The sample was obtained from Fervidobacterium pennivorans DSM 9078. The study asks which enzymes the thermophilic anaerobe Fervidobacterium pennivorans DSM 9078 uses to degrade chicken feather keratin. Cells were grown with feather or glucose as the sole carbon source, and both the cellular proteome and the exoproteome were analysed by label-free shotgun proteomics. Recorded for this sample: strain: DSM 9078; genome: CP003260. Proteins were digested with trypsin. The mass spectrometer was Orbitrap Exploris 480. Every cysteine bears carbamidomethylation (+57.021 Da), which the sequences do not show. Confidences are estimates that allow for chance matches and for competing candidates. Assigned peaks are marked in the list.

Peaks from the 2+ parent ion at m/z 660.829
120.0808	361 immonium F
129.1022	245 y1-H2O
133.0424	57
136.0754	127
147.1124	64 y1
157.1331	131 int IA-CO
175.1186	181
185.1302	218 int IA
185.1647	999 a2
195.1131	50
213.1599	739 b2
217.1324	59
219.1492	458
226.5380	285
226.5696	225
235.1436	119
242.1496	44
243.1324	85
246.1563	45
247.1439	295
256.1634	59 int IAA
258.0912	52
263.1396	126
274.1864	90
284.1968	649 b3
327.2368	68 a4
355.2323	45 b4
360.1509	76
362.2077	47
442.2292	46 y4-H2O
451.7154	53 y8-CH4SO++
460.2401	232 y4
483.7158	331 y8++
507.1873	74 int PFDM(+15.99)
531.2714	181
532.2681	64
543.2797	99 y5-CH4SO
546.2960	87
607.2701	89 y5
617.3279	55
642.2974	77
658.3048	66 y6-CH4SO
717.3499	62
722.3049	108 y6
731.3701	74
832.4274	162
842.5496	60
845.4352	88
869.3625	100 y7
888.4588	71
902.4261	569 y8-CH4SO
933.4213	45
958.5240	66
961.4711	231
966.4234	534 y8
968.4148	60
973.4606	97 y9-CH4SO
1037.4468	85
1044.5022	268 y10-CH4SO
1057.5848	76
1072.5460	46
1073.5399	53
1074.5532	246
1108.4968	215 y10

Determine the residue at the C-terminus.
Residue: lysine (K).

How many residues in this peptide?
Peptide length = 12 residues.

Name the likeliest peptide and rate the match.
VIAAPFDM(+15.99)PSEK (99%)

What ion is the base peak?
That's a2 at m/z 185.1647, in other words the first 2 residues (VI), charge 1+, minus CO.

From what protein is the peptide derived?
Transcription termination factor Rho (rho, H9UBJ4), residues 227 to 238.

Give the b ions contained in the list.
b2, b3 and b4.

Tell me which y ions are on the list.
y1, y4, y5, y6, y7, y8 and y10.